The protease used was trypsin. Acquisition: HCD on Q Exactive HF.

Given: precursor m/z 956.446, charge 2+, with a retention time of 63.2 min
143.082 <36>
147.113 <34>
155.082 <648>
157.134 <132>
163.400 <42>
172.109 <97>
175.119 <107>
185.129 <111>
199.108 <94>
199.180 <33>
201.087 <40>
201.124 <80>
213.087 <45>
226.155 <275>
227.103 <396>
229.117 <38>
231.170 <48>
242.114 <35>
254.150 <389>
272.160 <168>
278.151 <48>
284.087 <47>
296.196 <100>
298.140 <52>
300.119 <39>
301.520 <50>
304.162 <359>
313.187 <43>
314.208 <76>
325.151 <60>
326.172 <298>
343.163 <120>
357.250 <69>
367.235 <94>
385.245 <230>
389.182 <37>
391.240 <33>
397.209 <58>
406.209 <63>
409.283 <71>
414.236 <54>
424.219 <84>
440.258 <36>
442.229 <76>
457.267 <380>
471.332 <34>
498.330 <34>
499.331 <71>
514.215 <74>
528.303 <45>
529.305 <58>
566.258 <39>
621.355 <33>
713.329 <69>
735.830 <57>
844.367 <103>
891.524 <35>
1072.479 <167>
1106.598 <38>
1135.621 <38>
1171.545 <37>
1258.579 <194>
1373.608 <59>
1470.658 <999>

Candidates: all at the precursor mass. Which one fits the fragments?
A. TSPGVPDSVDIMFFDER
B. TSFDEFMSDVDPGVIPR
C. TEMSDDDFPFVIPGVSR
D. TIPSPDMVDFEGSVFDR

The answer is TSPGVPDSVDIMFFDER, option A. For the b and y ions, the match counts are 13 for A, 1 for B, 1 for C and 1 for D.

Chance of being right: 99%
Peak labels:
mz,ion
175.119,y1
242.114,int(SPG)
254.150,int(PGV)
300.119,int(PDS)
304.162,y2
325.151,b4-18
343.163,b4
414.236,a5
424.219,b5-18
442.229,b5
514.215,int(PDSVD)
566.258,y4
713.329,y5
735.830,y12^2
844.367,y6
1072.479,y8
1171.545,y9
1258.579,y10
1373.608,y11
1470.658,y12